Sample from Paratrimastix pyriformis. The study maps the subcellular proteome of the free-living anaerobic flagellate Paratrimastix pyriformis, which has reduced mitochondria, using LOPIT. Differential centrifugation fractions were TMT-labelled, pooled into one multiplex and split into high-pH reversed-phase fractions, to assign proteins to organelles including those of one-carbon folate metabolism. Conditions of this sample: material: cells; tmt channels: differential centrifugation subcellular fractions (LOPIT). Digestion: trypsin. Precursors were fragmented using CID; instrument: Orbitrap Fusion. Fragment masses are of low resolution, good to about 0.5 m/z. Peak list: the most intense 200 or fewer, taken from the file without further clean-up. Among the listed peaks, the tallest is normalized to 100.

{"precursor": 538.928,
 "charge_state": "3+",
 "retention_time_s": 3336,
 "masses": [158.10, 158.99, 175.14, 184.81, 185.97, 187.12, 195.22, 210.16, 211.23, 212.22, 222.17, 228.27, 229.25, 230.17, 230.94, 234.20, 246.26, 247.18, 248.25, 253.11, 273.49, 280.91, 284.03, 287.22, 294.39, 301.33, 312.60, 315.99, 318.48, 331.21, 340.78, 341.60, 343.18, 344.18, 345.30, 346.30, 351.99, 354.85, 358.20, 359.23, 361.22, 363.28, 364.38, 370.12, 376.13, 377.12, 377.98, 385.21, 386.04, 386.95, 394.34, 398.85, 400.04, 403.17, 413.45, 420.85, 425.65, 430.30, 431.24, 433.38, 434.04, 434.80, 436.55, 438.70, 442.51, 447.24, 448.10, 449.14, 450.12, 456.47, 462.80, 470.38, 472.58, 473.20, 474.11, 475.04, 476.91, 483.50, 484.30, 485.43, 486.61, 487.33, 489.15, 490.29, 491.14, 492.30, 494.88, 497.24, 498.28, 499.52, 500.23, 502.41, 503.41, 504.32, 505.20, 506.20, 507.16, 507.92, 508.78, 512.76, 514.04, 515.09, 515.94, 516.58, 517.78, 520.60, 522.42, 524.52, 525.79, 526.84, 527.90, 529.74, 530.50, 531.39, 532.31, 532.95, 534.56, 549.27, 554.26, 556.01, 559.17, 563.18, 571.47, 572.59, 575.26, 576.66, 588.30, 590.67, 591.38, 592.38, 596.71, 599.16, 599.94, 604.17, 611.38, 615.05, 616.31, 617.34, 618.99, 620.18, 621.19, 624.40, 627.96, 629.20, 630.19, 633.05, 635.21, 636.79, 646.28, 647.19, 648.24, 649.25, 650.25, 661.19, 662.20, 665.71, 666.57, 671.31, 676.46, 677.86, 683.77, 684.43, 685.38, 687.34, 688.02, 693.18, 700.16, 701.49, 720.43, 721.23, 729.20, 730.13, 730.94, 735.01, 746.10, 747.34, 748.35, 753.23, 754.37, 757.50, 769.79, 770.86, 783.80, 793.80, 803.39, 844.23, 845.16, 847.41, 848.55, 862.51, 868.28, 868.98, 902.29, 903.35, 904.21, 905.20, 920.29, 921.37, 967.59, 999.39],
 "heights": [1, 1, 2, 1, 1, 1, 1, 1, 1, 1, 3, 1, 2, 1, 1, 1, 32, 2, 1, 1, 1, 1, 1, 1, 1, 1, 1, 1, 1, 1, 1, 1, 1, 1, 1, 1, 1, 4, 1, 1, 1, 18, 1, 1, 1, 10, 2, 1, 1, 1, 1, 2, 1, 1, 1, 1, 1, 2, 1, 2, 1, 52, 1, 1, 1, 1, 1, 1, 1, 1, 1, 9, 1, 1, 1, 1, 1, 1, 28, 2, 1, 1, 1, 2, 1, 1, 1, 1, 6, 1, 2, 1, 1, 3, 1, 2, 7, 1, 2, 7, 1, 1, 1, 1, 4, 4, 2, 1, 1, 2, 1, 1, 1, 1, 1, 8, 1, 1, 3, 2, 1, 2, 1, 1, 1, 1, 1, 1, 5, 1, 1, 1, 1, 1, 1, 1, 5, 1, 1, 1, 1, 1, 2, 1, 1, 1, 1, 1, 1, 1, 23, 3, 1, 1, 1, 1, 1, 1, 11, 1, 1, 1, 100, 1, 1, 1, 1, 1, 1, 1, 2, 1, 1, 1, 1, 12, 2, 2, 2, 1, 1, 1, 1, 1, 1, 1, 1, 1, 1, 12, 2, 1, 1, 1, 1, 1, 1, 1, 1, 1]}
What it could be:
1. [TMT6plex]-EAWHDVGTEDAR	99%
Modifications: a TMT 6/10/11-plex tag on the N-terminus
Elemental formula: C66[13C]4H104N19[15N]O24
Matched intensity: 65%
Backbone bonds with an ion: 8 of 11
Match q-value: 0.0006
Source protein: Radial spoke protein 3 (PAPYR_2866, A0ABQ8UPA8)
Location: 108-119
Measured neutral mass: 1613.762 Da
Order not fixed by the main ion series: E1-A2, T8-E9, A11-R12
Explained peaks: 246.26 [y2 +AR], 591.38 [y5 +TED], 648.24 [y6 +G], 747.34 [y7 +V], 862.51 [y8 +D], 500.23 [y9(2+) +H], 430.30 [b2 +[TMT6plex]-EA], 616.31 [b3 +W], 753.23 [b4 +H], 377.12 [b4(2+)], 434.80 [b5(2+) +D], 484.30 [b6(2+) +V], 512.76 [b7(2+) +G], 627.96 [b9(2+) +TE], 685.38 [b10(2+) +D], 676.46 [b10-18(2+)], 532.95 [parent-18(3+)], 431.24 [b2+i], 592.38 [y5+i], 617.34 [b3+i], 649.25 [y6+i], 748.35 [y7+i]